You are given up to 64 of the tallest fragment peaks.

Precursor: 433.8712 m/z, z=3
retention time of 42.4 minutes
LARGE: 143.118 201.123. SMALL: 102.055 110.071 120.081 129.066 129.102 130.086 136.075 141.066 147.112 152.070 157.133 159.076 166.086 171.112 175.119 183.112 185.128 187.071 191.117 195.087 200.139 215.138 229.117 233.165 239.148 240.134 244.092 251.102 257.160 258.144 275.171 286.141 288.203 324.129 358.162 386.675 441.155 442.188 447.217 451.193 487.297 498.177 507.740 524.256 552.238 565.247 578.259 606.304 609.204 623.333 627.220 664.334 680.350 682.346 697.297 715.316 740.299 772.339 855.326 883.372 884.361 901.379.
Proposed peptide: GIDLEGHMGDQK, near certain, 99%
Monoisotopic mass: 1298.5925 Da | Mass error: -0.6 ppm | Protein: Lipoxygenase (AXG93_4776s1460, A0A176VTP0) | Protein positions: 406-417 | Species: Marchantia polymorpha | Observed mass: 1298.592 Da | Residues the ladder does not order: G1-I2, G9-D10
Peak assignments:
| m/z | ion |
|---|---|
| 143.12 | a2 |
| 201.12 | internal-ID-CO |
| 129.10 | y1-H2O |
| 171.11 | b2 |
| 258.14 | a3 |
| 147.11 | y1 |
| 565.25 | y10(2+) |
| 229.12 | internal-ID |
| 772.34 | y7 |
| 257.16 | y2-H2O |
| 275.17 | y2 |
| 901.38 | y8 |
| 578.26 | y5 |
| 130.09 | y1-NH3 |
| 110.07 | H immonium |
| 447.22 | y4 |
| 102.06 | E immonium |
| 442.19 | y8-H2O(2+) |
| 386.68 | y7(2+) |
| 507.74 | y9(2+) |
| 451.19 | y8(2+) |
| 358.16 | y6(2+) |
| 715.32 | y6 |
| 883.37 | y8-H2O |
| 441.16 | internal-HMGD |
| 159.08 | internal-EG-CO |
| 244.09 | internal-DQ |
| 286.14 | b3 |
| 324.13 | internal-EGH |
| 195.09 | internal-GH |
| 187.07 | internal-EG |
| 884.36 | y8-NH3 |

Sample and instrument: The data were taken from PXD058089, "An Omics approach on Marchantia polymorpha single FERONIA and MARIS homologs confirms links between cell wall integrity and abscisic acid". The material is from Marchantia polymorpha. The sample: run type: fraction series; material: thallus with rhizoids; pooled conditions: Tak-1, Tak-2, Mpfer-1, Mpmri-1; extract: strong cation exchange fractionation; fraction: SCX fraction 7. The peptides come from proteins digested with trypsin. Fragment spectra were generated by HCD and measured on Q Exactive Plus.